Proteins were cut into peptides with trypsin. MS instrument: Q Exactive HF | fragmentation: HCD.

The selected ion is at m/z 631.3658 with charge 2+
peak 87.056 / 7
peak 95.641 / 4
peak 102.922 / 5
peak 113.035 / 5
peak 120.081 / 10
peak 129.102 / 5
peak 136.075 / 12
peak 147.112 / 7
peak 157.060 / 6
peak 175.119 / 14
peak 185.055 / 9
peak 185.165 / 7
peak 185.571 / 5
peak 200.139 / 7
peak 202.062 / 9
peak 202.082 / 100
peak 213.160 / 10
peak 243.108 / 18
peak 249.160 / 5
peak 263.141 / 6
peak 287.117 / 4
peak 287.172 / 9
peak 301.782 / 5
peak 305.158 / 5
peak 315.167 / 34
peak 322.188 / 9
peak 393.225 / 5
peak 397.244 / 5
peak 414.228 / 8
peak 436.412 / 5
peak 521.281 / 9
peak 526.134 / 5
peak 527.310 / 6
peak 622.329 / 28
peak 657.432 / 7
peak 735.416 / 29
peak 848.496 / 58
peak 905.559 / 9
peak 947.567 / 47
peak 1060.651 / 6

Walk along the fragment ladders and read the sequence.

Taking the precursor at m/z 631.3658 with its charge of 2+, we get a neutral mass of 1260.717 Da.

y series, reading in from the C-terminus, initial value water plus a proton (19.018):
y1 175.119: +156.101 = R
y2 322.188: +147.069 = F
y3 393.225: +71.037 = A
y4 521.281: +128.056 = Q
y5 622.329: +101.048 = T
y6 735.416: +113.087 = L/I
y7 848.496: +113.080 = L/I
y8 947.567: +99.071 = V
y9 1060.651: +113.084 = L/I
Spacing between the final y ion and MH+: 201.07 = possibly N + S

Starting from a proton (1.007), the b series reads from the N-terminus:
b2 202.082: +201.075 = possibly N + S
b3 315.167: +113.085 = L/I
b4 414.228: +99.061 = V
b5 527.310: +113.082 = L/I

Reading, N- to C-terminus: (201.075 Da)LVLLTQAFR (unresolved stretches are given as masses). Mass does not tell L from I, so L stands for either.

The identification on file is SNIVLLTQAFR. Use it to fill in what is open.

The gap of 201.075 is SN, calculated 201.075.
Total: 1260.719 Da calculated, 1260.717 Da from the precursor.

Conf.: high
What each peak is: 175.119 y1 | 322.188 y2 | 393.225 y3 | 521.281 y4 | 622.329 y5 | 735.416 y6 | 848.496 y7 | 947.567 y8 | 1060.651 y9 | 202.082 b2 | 315.167 b3 | 414.228 b4 | 527.310 b5 | 305.158 y2-NH3 | 185.055 b2-NH3 | 287.172 a3 | 185.165 internal-IV-CO | 213.160 internal-IV | 87.056 immonium N | 120.081 immonium F